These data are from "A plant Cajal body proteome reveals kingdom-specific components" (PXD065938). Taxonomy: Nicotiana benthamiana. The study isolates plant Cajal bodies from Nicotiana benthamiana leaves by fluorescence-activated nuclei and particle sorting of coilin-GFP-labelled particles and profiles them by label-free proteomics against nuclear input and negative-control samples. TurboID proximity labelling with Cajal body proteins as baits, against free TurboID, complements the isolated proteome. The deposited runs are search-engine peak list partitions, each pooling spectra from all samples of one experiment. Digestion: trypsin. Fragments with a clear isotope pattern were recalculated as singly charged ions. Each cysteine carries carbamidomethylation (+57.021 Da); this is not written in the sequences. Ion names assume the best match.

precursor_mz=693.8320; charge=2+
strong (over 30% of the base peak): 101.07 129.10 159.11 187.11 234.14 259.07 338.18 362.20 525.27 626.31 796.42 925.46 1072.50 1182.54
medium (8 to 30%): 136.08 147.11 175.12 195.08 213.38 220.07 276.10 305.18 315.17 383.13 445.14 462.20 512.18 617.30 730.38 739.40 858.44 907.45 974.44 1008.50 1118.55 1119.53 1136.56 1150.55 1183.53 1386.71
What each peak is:
147.11  y1
234.14  y2
305.18  y3
362.20  y4
525.27  y5
626.31  y6
739.40  y7
796.42  y8
925.46  y9
1072.50  y10
187.11  b2
315.17  b3
462.20  b4
129.10  y1-H2O
907.45  y9-H2O
1008.50  y10-CH4SO
1136.56  y11-CH4SO
1182.54  y11-H2O
1183.53  y11-NH3
159.11  a2
276.10  int. QM[+15.9949]
101.07  Imm-Q
136.08  Imm-Y
First choice: SVQM[+15.9949]EGLTYGASK
Assignment confidence: 99%
Monoisotopic mass: 1385.6497 Da
Precursor mass error: -0.2 ppm
Share of listed intensity explained: 70%
Backbone bonds with an ion: 11 of 12
Order not fixed by the main ion series: S1-V2